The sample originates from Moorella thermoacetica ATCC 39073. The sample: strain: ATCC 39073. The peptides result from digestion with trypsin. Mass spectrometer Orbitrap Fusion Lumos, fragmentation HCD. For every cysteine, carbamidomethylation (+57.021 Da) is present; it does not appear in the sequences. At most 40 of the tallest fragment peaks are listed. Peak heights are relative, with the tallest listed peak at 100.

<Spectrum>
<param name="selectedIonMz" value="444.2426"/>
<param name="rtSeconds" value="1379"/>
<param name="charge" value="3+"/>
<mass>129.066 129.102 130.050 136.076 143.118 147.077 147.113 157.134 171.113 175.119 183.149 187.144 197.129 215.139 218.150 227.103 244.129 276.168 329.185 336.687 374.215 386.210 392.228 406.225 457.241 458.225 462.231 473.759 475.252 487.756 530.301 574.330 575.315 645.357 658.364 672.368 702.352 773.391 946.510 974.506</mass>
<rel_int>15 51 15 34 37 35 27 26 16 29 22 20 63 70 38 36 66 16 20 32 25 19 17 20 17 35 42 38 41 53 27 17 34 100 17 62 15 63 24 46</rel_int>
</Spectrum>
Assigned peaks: 147.08 = y(1) +Q, 244.13 = y(2) +P, 406.23 = b(7) 2+, 974.51 = b(8) +Y, 487.76 = b(8) 2+, 129.07 = y(1)-H2O, 130.05 = y(1)-NH3, 227.10 = y(2)-NH3, 946.51 = a(8), 136.08 = imm. Y
Hits:
1) KESNRPVYIPQ - 0.90
PTMs: none | Monoisotopic mass: 1329.7041 Da | Intensity explained: 25% | Backbone bonds with an ion: 4 of 10 | Cleavage: one end was not made by the enzyme | Residues whose order the peaks leave open: K1-V7